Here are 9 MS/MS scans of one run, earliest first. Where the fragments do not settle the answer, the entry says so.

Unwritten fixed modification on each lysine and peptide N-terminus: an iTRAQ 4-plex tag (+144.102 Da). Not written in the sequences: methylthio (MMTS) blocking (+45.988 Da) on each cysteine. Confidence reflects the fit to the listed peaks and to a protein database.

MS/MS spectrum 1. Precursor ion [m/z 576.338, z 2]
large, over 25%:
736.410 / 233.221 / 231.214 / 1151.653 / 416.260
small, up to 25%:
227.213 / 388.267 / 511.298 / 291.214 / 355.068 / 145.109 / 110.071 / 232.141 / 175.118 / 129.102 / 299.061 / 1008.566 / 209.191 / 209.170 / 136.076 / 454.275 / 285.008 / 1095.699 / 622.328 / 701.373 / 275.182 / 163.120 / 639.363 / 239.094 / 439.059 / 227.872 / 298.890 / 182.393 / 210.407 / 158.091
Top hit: SAIPQGYK
Conf.: 95%
Backbone bonds with an ion: 6 of 7
Peak identities:
mz,ion
136.076,immonium Y
145.109,tag ion
232.141,b1
275.182,a2
291.214,y1
388.267,a3
416.260,b3
454.275,y2
511.298,y3
622.328,y4-NH3
639.363,y4
736.410,y5

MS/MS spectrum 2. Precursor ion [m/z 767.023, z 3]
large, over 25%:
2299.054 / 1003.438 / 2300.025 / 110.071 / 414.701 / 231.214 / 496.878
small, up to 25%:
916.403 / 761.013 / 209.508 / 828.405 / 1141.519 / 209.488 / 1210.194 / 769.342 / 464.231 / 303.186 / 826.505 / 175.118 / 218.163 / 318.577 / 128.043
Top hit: TTTAHGDVMTHSFGEGYSTR
Conf.: 90%
Backbone bonds with an ion: 6 of 19
Peak identities:
mz,ion
110.071,immonium H
175.118,y1
218.163,a1
414.701,b7^2
464.231,b8^2
761.013,precursor-H2O^3
769.342,y7
828.405,b7
916.403,y8
1003.438,y9
1141.519,b10-H2O

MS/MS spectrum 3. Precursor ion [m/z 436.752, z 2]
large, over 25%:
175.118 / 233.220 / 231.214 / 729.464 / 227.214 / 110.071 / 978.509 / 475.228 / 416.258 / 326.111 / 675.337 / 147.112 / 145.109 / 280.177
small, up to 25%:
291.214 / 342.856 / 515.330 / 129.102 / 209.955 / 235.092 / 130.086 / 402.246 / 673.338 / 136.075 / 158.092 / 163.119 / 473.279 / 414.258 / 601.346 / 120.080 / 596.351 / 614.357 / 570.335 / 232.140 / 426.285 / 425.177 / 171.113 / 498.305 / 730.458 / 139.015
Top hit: unknown

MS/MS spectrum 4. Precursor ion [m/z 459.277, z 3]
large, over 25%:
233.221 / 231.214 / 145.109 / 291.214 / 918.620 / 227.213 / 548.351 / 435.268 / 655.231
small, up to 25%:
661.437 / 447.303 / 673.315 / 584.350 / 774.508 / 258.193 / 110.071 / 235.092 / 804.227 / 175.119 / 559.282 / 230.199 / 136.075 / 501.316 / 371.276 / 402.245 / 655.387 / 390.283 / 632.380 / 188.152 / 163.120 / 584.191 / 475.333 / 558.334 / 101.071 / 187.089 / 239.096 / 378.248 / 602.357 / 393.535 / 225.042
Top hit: LSGVTAAGQGVK
Conf.: 99%
Backbone bonds with an ion: 8 of 11; Protein: Translation elongation factor EF1B beta/delta subunit guanine nucleotide exchange domain-containing protein (TRITD_2Av1G055360, A0A9R1NNA2); Protein's organism: Triticum turgidum
Peak identities:
mz,ion
101.071,immonium Q
145.109,tag ion
230.199,a1
258.193,b1
291.214,y1
390.283,y2
402.245,b3
447.303,y3
501.316,b4
558.334,y4-NH3
584.350,b5-H2O
602.357,b5
632.380,y5
655.387,b6-H2O

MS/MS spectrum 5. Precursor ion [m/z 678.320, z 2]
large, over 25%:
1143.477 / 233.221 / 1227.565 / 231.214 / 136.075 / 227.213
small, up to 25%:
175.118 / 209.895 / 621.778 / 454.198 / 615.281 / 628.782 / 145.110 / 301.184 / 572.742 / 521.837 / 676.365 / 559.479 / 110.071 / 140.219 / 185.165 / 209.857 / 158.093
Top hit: no confident match

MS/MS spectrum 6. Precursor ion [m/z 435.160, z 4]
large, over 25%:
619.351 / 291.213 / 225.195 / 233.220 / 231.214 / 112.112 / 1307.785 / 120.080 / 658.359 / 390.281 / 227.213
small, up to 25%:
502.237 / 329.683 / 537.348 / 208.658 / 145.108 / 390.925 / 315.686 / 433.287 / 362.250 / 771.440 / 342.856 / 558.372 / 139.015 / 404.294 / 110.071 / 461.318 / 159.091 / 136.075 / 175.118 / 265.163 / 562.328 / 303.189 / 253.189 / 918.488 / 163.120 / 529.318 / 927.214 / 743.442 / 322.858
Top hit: unidentified

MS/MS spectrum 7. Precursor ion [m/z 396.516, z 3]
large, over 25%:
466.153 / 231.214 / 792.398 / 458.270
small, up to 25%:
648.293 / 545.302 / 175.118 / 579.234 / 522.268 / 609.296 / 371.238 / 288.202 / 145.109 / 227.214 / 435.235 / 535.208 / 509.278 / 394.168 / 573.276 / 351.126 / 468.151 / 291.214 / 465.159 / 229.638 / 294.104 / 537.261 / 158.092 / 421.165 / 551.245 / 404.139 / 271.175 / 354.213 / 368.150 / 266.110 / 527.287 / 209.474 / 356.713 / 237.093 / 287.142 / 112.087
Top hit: CGDLSSM[Oxidation]LR
Conf.: 99%
Backbone bonds with an ion: 8 of 8
Peak identities:
mz,ion
112.087,immonium R-NH3
145.109,tag ion
158.092,y1-NH3
175.118,y1
266.110,a1
271.175,y2-NH3
288.202,y2
294.104,b1
351.126,b2
371.238,y3-CH4SO
435.235,y3
458.270,y4-CH4SO
466.153,b3
522.268,y4
545.302,y5-CH4SO
579.234,b4
609.296,y5

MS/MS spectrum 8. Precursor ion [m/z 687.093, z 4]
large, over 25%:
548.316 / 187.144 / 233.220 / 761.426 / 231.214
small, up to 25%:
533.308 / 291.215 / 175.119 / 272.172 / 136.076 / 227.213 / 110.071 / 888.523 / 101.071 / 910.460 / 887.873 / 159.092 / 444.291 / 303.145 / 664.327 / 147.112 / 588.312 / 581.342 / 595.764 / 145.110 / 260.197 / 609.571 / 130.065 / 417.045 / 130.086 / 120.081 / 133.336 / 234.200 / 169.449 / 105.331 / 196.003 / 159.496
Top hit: unassigned

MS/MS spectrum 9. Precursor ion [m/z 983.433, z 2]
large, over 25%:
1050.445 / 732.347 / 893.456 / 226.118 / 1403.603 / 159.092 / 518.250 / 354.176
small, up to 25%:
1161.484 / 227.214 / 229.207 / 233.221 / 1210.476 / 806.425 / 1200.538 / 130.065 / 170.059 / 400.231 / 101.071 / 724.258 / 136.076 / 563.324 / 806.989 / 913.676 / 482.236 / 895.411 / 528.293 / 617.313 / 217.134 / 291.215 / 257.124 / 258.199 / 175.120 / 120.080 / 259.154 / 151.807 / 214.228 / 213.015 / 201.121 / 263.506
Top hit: no peptide assigned

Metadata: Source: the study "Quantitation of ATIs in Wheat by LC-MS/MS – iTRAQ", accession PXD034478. Species in the dataset: Triticum aestivum and Triticum turgidum subsp. durum. Sample details: material: wholemeal flour (grain); extract: total extractable protein (50% 1-propanol, Tris-HCl, DTT), tryptic peptides; itraq mix: control cultivar (114, 116) and ATI-silenced line (115, 117). Enzymatic digestion was performed using trypsin. What were the spectra measured on? Q Exactive HF.